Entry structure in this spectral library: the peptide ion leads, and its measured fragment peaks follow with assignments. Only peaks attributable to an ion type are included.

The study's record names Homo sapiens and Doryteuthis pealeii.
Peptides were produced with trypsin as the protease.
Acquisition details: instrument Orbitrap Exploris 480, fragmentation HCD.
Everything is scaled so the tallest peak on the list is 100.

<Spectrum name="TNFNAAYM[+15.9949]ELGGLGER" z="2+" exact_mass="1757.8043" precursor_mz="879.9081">
<mz>216.097 1076.534 1140.532 1147.570 1211.569 588.308 913.470 1218.609 830.434 977.469 1332.651 701.392 1282.605 1396.649 262.118 175.118 361.182 363.165 548.245 333.155 531.287 1479.719 531.219 460.181 602.255 477.208 1543.712 619.284 199.071 474.265 186.087 198.087 234.123 188.102 257.124 346.139 530.236 1221.555 376.161 447.198 812.422 570.768</mz>
<RelativeIntensity>100 94 75 75 73 69 46 44 44 43 41 41 35 32 30 30 29 24 24 20 17 16 16 12 12 12 10 8 8 8 7 7 7 7 6 6 6 6 6 6 5 5</RelativeIntensity>
<annotation>"b2" "y10-CH4SO" "y10" "y11-CH4SO" "y11" "y6" "y9-CH4SO" "y12-CH4SO" "y8" "y9" "y13-CH4SO" "y7" "y12" "y13" "int NF" "y1" "y3" "b3" "b5" "int FNA" "y5" "y14-CH4SO" "b5-NH3" "b4-NH3" "b6-NH3" "b4" "y14" "b6" "b2-NH3" "y4" "int NA" "b2-H2O" "int NF-CO" "a2" "int NAA" "b3-NH3" "b5-H2O" "b12-CH4SO" "int NFN" "int NFNA" "y8-H2O" "y10(2+)"</annotation>
</Spectrum>
P(correct): 0.99